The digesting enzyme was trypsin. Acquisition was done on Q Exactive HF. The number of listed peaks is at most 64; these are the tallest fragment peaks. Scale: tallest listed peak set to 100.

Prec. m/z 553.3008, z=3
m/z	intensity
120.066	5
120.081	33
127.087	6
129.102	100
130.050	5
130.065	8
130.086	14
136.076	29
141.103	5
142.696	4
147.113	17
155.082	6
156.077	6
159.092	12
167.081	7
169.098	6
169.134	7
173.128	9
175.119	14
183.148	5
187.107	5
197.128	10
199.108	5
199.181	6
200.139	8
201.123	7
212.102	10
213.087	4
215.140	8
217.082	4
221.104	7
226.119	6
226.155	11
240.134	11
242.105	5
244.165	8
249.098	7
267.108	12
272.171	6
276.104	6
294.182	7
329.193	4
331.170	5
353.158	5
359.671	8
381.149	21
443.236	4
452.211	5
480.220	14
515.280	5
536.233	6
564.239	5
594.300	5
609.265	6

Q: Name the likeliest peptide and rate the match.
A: [+42.0106]-SHNVEKITDAKVFK
Estimated probability: 99%

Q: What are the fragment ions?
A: 147.113 (y1), 294.182 (y2), 197.128 (y3++), 130.050 (b1), 267.108 (b2), 381.149 (b3), 480.220 (b4), 609.265 (b5), 129.102 (y1-H2O), 130.086 (y1-NH3), 249.098 (b2-H2O), 353.158 (a3), 120.081 (Imm-F)

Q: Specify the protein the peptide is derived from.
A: Thioredoxin (ALT_6943, A0AAN6BRW6, Aspergillus lentulus), residues 2 to 15 (other genes whose proteins hold it: 2).

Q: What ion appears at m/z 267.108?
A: m/z 267.108 is labelled b2, which refers to the first 2 residues (SH), charge 1+.